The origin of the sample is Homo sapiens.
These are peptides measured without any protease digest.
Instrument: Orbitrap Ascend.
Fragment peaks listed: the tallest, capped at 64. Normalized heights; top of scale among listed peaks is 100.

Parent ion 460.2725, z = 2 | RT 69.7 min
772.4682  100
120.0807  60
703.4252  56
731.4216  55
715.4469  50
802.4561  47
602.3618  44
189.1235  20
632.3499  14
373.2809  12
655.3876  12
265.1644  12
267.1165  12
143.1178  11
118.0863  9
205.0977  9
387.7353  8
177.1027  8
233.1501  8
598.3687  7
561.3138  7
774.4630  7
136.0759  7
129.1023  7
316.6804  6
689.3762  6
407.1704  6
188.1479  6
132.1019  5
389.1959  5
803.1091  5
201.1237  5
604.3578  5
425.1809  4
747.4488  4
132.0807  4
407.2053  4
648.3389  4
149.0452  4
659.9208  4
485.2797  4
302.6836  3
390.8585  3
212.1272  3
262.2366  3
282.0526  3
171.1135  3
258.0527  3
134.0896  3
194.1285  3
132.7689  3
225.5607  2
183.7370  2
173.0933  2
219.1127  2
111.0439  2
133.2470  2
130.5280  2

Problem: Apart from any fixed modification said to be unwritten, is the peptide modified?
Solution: The answer is no.

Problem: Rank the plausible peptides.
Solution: {"FGLSRAVAV": "99%"}

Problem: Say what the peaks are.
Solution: 772.4682 y8, 120.0807 Imm-F, 703.4252 a7, 731.4216 b7, 715.4469 y7, 802.4561 b8, 602.3618 y6, 189.1235 y2, 632.3499 b6, 118.0863 y1, 205.0977 b2, 177.1027 a2, 561.3138 b5, 774.4630 a8, 316.6804 b6^2, 201.1237 int. LS, 604.3578 a6, 171.1135 y2-H2O

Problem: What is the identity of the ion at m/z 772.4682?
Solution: Peak m/z 772.4682 -> y8: the last 8 residues (GLSRAVAV), charge 1+.